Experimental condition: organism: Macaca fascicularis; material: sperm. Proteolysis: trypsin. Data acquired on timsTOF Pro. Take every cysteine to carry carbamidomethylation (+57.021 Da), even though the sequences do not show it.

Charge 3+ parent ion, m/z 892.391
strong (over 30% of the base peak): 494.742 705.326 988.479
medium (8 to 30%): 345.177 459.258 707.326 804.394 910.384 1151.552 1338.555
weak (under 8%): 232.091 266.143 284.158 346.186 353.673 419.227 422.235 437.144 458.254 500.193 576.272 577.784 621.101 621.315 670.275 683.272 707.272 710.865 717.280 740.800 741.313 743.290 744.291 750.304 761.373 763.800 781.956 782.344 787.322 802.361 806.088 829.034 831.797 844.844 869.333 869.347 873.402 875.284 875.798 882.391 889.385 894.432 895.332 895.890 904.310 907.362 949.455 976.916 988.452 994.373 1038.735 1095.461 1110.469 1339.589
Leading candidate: GSSLIYCEANNEWYPSVPSCVSR
Confidence: secure
Elemental formula: C115H171N31O39S2; Theoretical neutral mass: 2674.1792 Da; Intensity explained: 57%; Backbone bonds with an ion: 11 of 22; Observed mass: 2674.151 Da; Residues the ladder does not order: G1-S3, C7-E8, A9-N10, N11-E12, P15-S16, P18-R23
Identified fragments:
* 705.33 = y6
* 988.48 = y9
* 494.74 = y9++
* 804.39 = y7
* 910.38 = b8
* 1151.55 = y10
* 345.18 = b4
* 1338.56 = b12
* 458.25 = b5
* 576.27 = y10++
* 1095.46 = b10
* 873.40 = y8-H2O
* 782.34 = y13-NH3++
* 882.39 = a8
* 621.32 = b6
* 232.09 = b3
* 284.16 = int(PSV)